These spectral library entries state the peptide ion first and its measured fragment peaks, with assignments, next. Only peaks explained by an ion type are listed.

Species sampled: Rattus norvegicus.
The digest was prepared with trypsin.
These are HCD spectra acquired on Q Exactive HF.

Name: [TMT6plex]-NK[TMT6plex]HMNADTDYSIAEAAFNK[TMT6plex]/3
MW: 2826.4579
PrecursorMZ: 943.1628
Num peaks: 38
230.171 28 whole tag
376.276 25 y1
419.769 9 b3²⁺
485.291 11 b4²⁺
490.320 39 y2
542.309 13 b5²⁺
577.830 12 b6²⁺
635.343 60 b7²⁺
637.389 60 y3
685.867 9 b8²⁺
701.473 6 b2
708.425 60 y4
734.379 4 b9-H2O²⁺
734.872 6 b9-NH3²⁺
743.381 100 b9²⁺
779.462 52 y5
824.913 37 b10²⁺
838.533 4 b3
859.423 56 b11-H2O²⁺
868.430 55 b11²⁺
908.505 45 y6
915.968 34 b12-H2O²⁺
924.972 29 b12²⁺
937.166 15 precursor-H2O³⁺
937.490 30 precursor-NH3³⁺
960.492 42 b13²⁺
979.543 70 y7
1016.504 5 b14-NH3²⁺
1025.011 39 b14²⁺
1060.529 30 b15²⁺
1092.629 16 y8
1096.050 19 b16²⁺
1169.575 4 b17²⁺
1179.656 19 y9
1269.673 4 b7
1342.717 14 y10
1457.748 5 y11
1558.803 8 y12
P(correct): 0.99

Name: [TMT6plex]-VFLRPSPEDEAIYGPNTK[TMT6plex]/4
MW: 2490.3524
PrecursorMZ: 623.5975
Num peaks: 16
120.081 23 F immonium
136.076 57 Y immonium
230.171 45 whole tag
336.203 14 y4-NH3²⁺
344.715 20 y4²⁺
376.276 100 y1
477.325 20 y2
574.344 13 y3-NH3
578.344 18 b8²⁺
591.365 21 y3
635.855 16 b9²⁺
688.422 22 y4
700.374 29 b10²⁺
735.894 81 b11²⁺
745.439 15 y5
792.438 44 b12²⁺
P(correct): 0.99